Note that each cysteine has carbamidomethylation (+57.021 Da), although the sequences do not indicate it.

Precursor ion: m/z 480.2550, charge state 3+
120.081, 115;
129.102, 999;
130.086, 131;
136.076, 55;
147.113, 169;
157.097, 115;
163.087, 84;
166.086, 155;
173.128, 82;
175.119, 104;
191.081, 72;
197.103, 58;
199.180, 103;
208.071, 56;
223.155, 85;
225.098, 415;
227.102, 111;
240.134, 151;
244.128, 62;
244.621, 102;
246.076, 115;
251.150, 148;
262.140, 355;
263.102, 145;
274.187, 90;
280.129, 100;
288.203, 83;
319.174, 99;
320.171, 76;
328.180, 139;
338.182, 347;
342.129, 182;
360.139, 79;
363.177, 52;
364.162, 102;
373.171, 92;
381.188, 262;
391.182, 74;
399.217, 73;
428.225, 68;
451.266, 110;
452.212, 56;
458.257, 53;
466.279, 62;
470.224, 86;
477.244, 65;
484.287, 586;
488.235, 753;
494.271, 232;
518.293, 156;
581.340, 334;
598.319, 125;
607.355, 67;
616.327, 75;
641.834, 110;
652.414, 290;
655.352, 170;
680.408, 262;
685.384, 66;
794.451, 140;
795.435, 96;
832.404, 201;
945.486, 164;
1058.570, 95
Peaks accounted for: 129.102 (a1+); 130.086 (y1-NH3+); 147.113 (y1+); 157.097 (b1+); 197.103 (internal SH-CO); 223.155 (internal HL-CO); 225.098 (internal SH); 227.102 (internal PE); 244.128 (b2+); 244.621 (y4++); 251.150 (internal HL); 262.140 (y2+); 320.171 (internal SHL-H2O); 338.182 (internal SHL); 342.129 (internal PED); 363.177 (b3-H2O+); 373.171 (y3-H2O+); 381.188 (b3+); 391.182 (y3+); 399.217 (y10+++); 428.225 (y11+++); 451.266 (internal SHLL); 458.257 (internal LSEK); 466.279 (a4+); 470.224 (y4-H2O+); 488.235 (y4+); 494.271 (b4+); 598.319 (y10++); 607.355 (b5+); 616.327 (y5+); 641.834 (y11++); 832.404 (y7+); 945.486 (y8+); 1058.570 (y9+)
Candidate peptides:
#1 [+43.0058]-LSHLLSEKPEDK [secure, 99%]
PTMs: carbamylation on the N-terminus
Molecular formula: C62H103N17O22
Monoisotopic mass: 1437.7464 Da
Error: -2.2 ppm
Intensity explained: 60%
Source protein: FAST kinase domain-containing protein 4 (TBRG4, Q969Z0)
Position in protein: 107-118
Protein's organism: Homo sapiens
Neutral mass: 1437.743 Da
Residues whose order the peaks leave open: S6-E7

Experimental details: Sampled organism(s): Homo sapiens. Recorded for this sample: clinical group: histologically normal; time: adult; material: CD4+ T cells; extract: basic reversed-phase peptide fractionation; method: basic reversed-phase fractionation, LTQ Orbitrap Elite; fraction: 10. Protease for the digest: trypsin. Note that fragmentation was by HCD.